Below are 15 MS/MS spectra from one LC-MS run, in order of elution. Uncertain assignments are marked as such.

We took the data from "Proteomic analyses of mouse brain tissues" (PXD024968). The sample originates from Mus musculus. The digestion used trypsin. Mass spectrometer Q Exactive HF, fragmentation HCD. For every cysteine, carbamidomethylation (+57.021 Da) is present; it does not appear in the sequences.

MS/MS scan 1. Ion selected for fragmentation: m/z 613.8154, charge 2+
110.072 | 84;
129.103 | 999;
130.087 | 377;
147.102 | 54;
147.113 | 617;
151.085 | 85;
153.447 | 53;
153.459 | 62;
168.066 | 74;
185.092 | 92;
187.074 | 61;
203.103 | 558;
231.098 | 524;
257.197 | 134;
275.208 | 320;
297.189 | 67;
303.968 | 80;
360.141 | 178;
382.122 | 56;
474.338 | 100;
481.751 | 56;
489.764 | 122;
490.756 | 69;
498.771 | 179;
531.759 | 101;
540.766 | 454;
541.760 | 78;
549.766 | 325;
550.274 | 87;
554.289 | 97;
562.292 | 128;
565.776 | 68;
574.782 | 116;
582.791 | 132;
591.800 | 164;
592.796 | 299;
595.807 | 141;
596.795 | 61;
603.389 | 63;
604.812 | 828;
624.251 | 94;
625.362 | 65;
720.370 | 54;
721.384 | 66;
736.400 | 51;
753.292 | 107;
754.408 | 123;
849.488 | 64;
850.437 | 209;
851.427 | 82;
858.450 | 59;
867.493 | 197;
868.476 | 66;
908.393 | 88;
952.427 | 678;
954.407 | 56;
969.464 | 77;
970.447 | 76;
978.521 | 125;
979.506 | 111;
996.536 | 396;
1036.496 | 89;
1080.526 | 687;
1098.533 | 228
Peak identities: y1-H2O = 129.10, parent-H2O^2 = 604.81, b9 = 1080.53, b8 = 952.43, y1 = 147.11, a2 = 203.10, b2 = 231.10, b9^2 = 540.77, y8 = 996.54, y1-NH3 = 130.09, y2 = 275.21, y7 = 867.49, y8^2 = 498.77, b3 = 360.14, y2-H2O = 257.20, y8-H2O = 978.52, y6 = 754.41, y8-H2O^2 = 489.76, y8-NH3 = 979.51, b6 = 753.29, b9-H2O^2 = 531.76, y4 = 474.34, y9-H2O^2 = 554.29, b5 = 624.25, y7-H2O = 849.49, y5 = 603.39, y6-H2O = 736.40
Rank 1: TEELEEAKKK with a sodium ion in place of a proton (+21.982 Da) (unlocalised) (90%)

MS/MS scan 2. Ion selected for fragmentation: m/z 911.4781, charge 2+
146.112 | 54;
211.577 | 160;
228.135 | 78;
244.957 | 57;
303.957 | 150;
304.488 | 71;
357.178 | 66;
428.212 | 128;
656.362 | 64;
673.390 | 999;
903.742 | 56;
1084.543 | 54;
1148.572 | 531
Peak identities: no assignments
Rank 1: unassigned

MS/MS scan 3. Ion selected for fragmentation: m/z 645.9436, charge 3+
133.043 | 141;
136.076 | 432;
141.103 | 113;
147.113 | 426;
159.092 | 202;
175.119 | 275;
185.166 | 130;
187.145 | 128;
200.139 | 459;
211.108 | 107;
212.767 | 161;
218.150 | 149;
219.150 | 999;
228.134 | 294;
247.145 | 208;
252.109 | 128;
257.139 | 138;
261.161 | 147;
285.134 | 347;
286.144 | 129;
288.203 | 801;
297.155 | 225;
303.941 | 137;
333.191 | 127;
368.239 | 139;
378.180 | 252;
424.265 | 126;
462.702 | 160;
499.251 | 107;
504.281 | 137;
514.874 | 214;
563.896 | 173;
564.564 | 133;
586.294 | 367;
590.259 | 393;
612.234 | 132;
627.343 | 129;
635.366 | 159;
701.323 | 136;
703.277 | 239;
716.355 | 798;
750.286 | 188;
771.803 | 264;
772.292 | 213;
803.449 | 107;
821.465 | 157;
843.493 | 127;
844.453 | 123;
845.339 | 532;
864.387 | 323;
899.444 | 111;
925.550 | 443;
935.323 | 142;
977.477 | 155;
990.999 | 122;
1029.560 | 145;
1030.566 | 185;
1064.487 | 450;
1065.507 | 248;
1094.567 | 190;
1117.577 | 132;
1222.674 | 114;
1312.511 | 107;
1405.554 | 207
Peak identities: a2 = 219.15, y13^2 = 845.34, y2-H2O = 200.14, Imm-Y = 136.08, y1 = 147.11, y5 = 590.26, y12^2 = 771.80, y3 = 378.18, y11^2 = 703.28, y12^3 = 514.87, b2 = 247.15, y11 = 1405.55, y6 = 750.29, y13^3 = 563.90, b7^2 = 462.70, y2 = 218.15, Imm-C(cam) = 133.04
Rank 1: FVFHNEQVYCPDCAK with a sodium ion in place of a proton (+21.982 Da) (unlocalised) (90%)

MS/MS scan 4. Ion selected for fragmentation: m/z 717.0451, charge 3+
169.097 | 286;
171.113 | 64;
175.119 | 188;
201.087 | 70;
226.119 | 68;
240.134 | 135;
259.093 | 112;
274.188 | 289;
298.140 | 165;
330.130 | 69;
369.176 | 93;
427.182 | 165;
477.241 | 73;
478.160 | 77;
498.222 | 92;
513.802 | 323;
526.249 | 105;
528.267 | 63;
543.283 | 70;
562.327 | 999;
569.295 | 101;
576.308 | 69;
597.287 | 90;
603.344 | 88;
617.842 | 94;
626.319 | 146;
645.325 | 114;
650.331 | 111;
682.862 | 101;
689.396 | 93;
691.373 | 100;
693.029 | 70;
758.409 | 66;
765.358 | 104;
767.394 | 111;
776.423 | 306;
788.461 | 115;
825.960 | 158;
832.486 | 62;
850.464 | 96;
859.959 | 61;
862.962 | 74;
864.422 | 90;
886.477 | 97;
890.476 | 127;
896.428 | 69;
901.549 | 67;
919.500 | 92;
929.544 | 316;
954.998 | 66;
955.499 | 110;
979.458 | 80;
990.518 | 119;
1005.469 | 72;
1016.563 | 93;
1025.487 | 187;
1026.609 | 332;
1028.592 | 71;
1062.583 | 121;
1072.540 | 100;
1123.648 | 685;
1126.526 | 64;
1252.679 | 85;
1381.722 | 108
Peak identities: y14^2 = 776.42, y1 = 175.12, b2 = 259.09, b5 = 498.22, b9 = 864.42, b3 = 330.13
Rank 1: EEAAPPTPAPDDLAQLKNLR as its M+3 isotope (30%); or APAGAEVAAKGSEHGAVLGRGSR as its M+1 isotope (10%)

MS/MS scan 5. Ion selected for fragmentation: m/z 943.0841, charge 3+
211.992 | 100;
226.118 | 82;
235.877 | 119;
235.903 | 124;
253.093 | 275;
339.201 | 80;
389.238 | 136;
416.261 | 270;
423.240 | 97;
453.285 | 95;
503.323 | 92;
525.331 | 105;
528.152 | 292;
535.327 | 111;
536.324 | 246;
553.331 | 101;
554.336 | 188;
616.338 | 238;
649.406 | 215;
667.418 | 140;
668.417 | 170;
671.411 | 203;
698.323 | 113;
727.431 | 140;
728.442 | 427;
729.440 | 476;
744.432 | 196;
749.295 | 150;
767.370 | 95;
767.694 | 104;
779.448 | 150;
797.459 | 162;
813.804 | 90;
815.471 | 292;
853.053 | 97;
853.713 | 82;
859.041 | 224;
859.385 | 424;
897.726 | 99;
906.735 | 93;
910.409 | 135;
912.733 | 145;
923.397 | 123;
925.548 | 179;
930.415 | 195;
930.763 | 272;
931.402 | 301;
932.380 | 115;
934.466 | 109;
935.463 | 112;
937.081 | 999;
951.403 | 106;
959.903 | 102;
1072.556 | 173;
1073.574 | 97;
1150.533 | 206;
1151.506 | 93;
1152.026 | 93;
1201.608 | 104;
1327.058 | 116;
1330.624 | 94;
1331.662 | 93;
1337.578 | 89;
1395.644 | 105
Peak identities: parent-H2O^3 = 937.08, y7 = 815.47, b4 = 528.15, b2 = 253.09, y3 = 416.26, y5 = 616.34, y18^2 = 1150.53, y6 = 744.43, y9 = 1072.56, y7-H2O = 797.46, b11^2 = 749.30, b7 = 910.41, b21^2 = 1327.06, y10 = 1201.61, b12^2 = 813.80
Rank 1: HDCDLLREQYEEEQEAKAELQR and a potassium ion in place of a proton (+37.956 Da), position not fixed by the fragments (90%)

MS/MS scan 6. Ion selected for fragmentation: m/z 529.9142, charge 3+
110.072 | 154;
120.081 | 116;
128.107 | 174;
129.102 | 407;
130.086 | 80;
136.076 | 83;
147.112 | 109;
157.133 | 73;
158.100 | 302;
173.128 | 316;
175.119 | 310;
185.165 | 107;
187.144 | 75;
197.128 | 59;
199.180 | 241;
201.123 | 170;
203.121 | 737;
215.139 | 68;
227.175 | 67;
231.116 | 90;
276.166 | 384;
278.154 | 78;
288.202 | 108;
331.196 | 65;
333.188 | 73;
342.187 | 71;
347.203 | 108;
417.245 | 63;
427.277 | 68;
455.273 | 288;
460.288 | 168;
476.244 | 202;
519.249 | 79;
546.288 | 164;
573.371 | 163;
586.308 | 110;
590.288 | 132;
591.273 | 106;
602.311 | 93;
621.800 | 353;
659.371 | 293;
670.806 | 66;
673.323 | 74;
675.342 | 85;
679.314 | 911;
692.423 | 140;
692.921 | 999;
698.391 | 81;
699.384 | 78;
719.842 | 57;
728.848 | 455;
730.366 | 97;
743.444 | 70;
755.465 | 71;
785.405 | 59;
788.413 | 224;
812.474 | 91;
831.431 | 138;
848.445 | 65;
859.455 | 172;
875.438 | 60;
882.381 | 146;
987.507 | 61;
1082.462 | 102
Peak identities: y12^2 = 679.31, a2 = 203.12, y13^2 = 728.85, y2 = 276.17, y1 = 175.12, y4 = 476.24, y5 = 591.27, b2 = 231.12, y12-NH3^2 = 670.81, y13-H2O^2 = 719.84
Rank 1: MVDSLQTSLDAETR with a sodium ion in place of a proton (+21.982 Da) (unlocalised) (40%)

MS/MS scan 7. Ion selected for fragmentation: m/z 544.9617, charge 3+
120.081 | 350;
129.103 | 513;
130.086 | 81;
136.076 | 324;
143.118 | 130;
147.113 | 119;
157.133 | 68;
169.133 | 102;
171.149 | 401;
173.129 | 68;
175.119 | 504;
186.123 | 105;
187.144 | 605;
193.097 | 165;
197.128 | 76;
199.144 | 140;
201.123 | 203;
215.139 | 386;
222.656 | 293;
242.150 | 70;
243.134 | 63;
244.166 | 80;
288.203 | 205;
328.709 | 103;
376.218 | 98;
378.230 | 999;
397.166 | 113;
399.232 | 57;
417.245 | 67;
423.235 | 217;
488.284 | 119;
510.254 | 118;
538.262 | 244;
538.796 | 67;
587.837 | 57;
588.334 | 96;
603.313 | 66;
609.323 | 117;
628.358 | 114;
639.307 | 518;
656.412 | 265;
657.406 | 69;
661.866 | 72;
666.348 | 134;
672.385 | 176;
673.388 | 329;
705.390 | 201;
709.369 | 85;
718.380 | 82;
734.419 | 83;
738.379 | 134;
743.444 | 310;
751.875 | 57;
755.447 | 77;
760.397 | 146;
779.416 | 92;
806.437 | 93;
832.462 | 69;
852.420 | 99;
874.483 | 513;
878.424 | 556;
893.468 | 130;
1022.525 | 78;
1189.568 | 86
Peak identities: y6^2 = 378.23, b9 = 878.42, y1 = 175.12, y3^2 = 222.66, b2 = 201.12, y14^2 = 760.40, b12 = 1189.57, y6 = 755.45, int AVA = 242.15, a2 = 173.13, y9^2 = 538.80
Rank 1: ISDAVAALDPVDLRR with a sodium ion in place of a proton (+21.982 Da); the site is not settled (30%)

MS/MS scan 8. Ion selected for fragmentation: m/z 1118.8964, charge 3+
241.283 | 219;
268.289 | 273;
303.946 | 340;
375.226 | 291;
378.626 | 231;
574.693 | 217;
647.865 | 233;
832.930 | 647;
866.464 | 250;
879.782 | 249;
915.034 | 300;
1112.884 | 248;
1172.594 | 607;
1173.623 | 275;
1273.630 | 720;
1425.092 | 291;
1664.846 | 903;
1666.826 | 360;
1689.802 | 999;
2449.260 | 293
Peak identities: b15 = 1689.80, y16 = 1664.85, b12 = 1273.63, y16^2 = 832.93, b11 = 1172.59, y3 = 375.23, y7 = 866.46, parent-NH3^3 = 1112.88, y12^2 = 647.87
Rank 1: VSDVSRDSVNLTWTEPASDGGSKVTNYIVEK as its M+1 isotope (60%)

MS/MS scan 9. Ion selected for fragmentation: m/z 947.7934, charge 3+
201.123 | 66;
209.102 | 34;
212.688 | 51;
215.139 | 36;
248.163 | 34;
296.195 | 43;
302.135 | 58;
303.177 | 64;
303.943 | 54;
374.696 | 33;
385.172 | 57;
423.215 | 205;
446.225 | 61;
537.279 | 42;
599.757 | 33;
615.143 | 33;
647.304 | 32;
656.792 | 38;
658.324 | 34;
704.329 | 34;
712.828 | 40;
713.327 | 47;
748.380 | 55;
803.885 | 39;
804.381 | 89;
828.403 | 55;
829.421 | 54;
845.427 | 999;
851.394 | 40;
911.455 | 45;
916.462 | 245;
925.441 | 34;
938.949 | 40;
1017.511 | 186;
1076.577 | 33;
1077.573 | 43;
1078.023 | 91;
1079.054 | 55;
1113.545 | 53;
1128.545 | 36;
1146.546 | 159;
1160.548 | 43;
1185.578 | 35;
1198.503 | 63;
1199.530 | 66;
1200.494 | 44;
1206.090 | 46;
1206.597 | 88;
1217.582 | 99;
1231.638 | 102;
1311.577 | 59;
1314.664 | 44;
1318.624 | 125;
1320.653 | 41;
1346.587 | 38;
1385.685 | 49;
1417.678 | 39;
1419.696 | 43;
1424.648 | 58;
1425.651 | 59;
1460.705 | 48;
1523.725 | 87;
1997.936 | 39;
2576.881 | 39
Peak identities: y7 = 845.43, y8 = 916.46, y7^2 = 423.22, y9 = 1017.51, y10 = 1146.55, y12 = 1318.62, y11 = 1217.58, y20^2 = 1078.02, y23^2+i = 1206.60, b16 = 1523.73, int VT = 201.12, y2 = 303.18, b13 = 1198.50, b14 = 1311.58, b15+i = 1425.65, int TAE = 302.14, b15 = 1424.65, y6 = 748.38, y7-NH3 = 828.40, y21^2 = 1113.55, y27^2 = 1385.69, y23^2 = 1206.09, y4 = 537.28, y10-H2O = 1128.55, y6^2 = 374.70
Rank 1: ATNGSGQATSTAELLVTAETAPPNFSQR, carrying a sodium ion in place of a proton (+21.982 Da) at an undetermined site (90%)

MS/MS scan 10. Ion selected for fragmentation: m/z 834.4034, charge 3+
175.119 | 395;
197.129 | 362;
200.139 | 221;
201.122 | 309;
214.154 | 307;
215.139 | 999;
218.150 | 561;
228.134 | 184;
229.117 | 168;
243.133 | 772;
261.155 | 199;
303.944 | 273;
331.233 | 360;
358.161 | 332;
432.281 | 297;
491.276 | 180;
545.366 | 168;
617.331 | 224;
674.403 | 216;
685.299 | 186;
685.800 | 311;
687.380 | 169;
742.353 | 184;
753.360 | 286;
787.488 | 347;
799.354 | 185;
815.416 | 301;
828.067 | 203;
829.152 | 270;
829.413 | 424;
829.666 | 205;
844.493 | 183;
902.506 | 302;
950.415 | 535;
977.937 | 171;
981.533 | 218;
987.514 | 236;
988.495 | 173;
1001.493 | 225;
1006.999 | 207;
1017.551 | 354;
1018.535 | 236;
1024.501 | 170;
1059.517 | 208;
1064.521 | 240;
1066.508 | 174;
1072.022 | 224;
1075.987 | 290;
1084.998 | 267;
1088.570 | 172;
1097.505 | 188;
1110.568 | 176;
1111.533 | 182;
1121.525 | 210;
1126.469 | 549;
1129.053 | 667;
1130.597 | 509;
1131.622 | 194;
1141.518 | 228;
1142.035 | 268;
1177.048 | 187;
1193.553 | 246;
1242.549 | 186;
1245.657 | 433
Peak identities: a2 = 215.14, b2 = 243.13, y2 = 218.15, y11 = 1245.66, y3 = 331.23, y9 = 1017.55, y7 = 787.49, b3 = 358.16, y2-NH3 = 201.12, y8 = 902.51, y4 = 432.28, y2-H2O = 200.14, y6 = 674.40, y19-NH3^2 = 1121.53, y12^2 = 687.38, y5 = 545.37
Rank 1: LEDECSELKKDIDDLELTLAK and an aluminium ion in place of three protons (+23.958 Da), position not fixed by the fragments (90%)

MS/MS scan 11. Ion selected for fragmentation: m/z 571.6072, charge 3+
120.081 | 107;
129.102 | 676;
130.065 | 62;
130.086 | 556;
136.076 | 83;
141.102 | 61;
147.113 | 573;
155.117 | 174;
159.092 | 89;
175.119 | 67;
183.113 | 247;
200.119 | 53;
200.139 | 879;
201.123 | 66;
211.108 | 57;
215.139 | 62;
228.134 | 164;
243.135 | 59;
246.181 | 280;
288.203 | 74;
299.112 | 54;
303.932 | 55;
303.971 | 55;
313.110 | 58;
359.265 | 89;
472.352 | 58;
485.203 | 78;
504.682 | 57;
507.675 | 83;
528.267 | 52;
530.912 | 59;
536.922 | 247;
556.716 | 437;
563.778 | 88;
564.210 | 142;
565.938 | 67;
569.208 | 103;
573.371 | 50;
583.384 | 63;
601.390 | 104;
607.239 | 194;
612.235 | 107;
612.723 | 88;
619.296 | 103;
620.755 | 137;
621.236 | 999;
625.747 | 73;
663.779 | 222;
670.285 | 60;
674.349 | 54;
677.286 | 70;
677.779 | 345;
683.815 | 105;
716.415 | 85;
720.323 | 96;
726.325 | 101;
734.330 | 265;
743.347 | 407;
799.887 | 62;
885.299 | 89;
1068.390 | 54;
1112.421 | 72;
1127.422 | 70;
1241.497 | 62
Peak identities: a2 = 200.14, y1-H2O = 129.10, y1 = 147.11, y1-NH3 = 130.09, y13^2 = 743.35, y2 = 246.18, y13-H2O^2 = 734.33, b2 = 228.13, y12-H2O^2 = 683.82, y5 = 601.39, y3 = 359.27, y6 = 716.42, b10 = 1112.42, parent-NH3^3 = 565.94, y5-H2O = 583.38, y14^2 = 799.89, y4 = 472.35, b2-NH3 = 211.11
Rank 1: NLTEEMAGLDEIIVK + a calcium ion in place of two protons (+37.947 Da) (site open) (90%)

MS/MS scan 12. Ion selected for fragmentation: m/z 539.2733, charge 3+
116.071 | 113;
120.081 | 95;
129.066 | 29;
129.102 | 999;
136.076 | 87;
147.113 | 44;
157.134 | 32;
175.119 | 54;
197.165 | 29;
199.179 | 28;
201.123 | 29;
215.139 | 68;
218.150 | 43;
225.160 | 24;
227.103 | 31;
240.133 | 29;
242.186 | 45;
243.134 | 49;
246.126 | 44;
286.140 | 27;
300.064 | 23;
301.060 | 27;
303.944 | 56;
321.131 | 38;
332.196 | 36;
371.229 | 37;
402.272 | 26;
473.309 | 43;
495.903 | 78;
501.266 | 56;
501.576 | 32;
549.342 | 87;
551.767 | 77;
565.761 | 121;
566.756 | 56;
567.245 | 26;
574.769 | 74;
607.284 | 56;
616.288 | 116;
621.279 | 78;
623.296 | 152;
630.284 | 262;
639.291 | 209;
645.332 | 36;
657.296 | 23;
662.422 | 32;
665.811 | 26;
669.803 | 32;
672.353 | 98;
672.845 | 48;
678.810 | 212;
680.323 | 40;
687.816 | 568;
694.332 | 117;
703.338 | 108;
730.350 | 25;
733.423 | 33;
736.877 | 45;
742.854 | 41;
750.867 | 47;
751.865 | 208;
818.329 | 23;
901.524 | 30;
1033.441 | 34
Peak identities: y13^2 = 751.87, y1 = 116.07, Imm-F = 120.08, b13^2 = 750.87, b2 = 242.19, y13-H2O^2 = 742.85, b3 = 371.23, y9 = 1033.44, y13^3 = 501.58, b2-NH3 = 225.16
Rank 1: LKEIVTNFLAGFEP with a calcium ion in place of two protons (+37.947 Da) (unlocalised) (40%)

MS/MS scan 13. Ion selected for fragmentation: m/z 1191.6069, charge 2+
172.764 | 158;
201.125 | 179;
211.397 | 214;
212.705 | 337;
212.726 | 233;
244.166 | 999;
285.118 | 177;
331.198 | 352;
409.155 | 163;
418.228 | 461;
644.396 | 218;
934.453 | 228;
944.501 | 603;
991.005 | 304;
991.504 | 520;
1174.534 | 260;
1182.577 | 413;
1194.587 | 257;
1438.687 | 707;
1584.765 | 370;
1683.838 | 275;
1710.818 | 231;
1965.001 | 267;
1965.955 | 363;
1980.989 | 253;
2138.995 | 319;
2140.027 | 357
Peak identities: y2 = 244.17, b14 = 1438.69, y9 = 944.50, y18^2+i = 991.50, y4 = 418.23, parent-H2O^2 = 1182.58, y14 = 1584.77, y3 = 331.20, b21 = 2139.00, y18^2 = 991.01, y15 = 1683.84, b19 = 1965.00, y11 = 1194.59, y18 = 1980.99, y6 = 644.40, int IS = 201.13
Rank 1: VSGSAPISVGWFLDGNEIISSPK with a sodium ion in place of a proton (+21.982 Da) (unlocalised) (40%)

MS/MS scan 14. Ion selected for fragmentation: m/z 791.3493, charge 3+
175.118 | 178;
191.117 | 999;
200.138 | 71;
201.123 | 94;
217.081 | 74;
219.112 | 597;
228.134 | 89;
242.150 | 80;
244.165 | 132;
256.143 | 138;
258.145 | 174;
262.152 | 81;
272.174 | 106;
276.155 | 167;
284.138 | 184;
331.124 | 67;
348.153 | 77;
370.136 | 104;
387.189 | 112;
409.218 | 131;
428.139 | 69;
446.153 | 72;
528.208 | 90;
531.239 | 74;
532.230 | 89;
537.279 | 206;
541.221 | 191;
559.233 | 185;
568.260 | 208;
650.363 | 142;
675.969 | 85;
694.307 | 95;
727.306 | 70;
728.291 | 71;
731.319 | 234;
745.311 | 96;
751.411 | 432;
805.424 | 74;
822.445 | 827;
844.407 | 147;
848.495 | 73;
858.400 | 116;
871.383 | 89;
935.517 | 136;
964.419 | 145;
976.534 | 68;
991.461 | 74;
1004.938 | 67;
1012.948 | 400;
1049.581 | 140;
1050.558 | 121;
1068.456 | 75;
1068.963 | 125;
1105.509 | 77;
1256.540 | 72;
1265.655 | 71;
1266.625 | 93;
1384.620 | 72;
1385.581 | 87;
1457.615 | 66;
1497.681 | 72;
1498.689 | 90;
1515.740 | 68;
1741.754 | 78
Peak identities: a2 = 191.12, b2 = 219.11, y15^2 = 1012.95, y5 = 731.32, y4 = 568.26, int PW = 284.14, y2-H2O = 258.15, y2 = 276.16, y6 = 844.41, y14^2 = 964.42, int PW-CO = 256.14, y16-NH3^2 = 1068.96, y3-H2O = 387.19, y11+i = 1498.69, int PWED = 528.21, y13^2 = 871.38, int IQ = 242.15, y13 = 1741.75, b3 = 348.15, y8 = 1105.51, y16-H2O^2 = 1068.46, y11 = 1497.68, y9 = 1256.54
Rank 1: AFEPWEDIQENFLYYEEK with a sodium ion in place of a proton (+21.982 Da) (unlocalised) (90%)

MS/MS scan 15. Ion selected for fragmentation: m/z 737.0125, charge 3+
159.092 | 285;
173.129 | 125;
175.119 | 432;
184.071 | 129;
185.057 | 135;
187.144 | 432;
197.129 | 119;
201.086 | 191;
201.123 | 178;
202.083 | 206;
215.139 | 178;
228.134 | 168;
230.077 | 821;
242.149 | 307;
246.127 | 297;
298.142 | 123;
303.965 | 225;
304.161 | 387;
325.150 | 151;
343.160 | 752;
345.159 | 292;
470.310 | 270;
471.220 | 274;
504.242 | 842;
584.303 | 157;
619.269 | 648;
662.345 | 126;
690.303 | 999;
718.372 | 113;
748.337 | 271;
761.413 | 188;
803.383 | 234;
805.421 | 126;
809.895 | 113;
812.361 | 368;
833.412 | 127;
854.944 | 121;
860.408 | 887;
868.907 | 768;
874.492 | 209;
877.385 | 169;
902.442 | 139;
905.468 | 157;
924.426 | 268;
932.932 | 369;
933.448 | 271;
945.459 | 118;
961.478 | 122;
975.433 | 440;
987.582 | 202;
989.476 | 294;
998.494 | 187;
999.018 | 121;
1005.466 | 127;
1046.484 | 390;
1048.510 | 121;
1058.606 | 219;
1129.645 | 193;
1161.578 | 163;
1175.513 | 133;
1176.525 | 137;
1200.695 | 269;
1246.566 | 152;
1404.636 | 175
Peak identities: y4 = 504.24, y1 = 175.12, y2 = 304.16, a3 = 246.13, y9 = 989.48, b9 = 803.38, y8 = 902.44, y7 = 805.42, y6 = 718.37
Rank 1: MAAGKASGESEEASPSLTAEER as its M+1 isotope (85%)